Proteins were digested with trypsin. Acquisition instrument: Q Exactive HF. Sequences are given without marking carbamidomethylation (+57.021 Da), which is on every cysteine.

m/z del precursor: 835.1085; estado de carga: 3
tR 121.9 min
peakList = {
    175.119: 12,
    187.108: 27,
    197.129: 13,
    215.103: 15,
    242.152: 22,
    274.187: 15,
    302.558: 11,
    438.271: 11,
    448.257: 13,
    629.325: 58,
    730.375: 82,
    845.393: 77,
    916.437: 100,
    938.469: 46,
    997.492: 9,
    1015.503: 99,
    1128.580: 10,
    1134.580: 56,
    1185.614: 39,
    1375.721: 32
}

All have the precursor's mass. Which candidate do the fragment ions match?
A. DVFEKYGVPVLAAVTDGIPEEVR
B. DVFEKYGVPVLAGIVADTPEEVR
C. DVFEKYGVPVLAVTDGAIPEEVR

B: DVFEKYGVPVLAGIVADTPEEVR. The b and y ions that match come to 8 for A, 13 for B and 7 for C.

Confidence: confident, 99%
Identified fragments:
| m/z | ion |
|---|---|
| 175.119 | y1 |
| 274.187 | y2 |
| 629.325 | y5 |
| 730.375 | y6 |
| 845.393 | y7 |
| 916.437 | y8 |
| 1015.503 | y9 |
| 1128.580 | y10 |
| 1185.614 | y11 |
| 215.103 | b2 |
| 938.469 | b8 |
| 1134.580 | b10 |
| 1375.721 | b13 |
| 997.492 | y9-H2O |
| 187.108 | a2 |
| 197.129 | int VP |
| 242.152 | int LAG |
| 438.271 | int PVLAG |
| 448.257 | int KYGV |